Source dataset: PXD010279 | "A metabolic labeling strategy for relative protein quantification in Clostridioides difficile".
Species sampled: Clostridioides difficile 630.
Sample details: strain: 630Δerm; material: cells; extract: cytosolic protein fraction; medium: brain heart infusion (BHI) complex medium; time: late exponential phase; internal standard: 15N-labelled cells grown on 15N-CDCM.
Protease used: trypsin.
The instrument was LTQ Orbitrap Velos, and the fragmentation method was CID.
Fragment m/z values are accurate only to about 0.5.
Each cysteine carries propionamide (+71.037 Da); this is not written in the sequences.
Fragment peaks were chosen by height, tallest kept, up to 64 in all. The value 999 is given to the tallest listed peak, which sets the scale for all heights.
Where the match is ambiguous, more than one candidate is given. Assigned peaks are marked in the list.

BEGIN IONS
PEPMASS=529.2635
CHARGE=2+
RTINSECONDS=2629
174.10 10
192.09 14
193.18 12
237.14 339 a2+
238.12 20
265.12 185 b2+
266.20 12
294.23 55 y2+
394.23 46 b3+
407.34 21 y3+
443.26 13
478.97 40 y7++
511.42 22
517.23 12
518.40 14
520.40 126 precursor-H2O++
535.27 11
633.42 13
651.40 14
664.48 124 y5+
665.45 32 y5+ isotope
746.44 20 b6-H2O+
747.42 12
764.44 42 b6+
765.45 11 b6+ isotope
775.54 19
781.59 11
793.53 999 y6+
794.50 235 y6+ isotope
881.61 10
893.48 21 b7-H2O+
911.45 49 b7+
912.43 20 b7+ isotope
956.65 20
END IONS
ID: TYEEQIFK
Conf.: firm, 99%
Runners-up: none in contention
Molecular formula: C49H72N10O16; Matched intensity: 91%; Protein's organism: Clostridioides difficile; Neutral mass: 1056.512 Da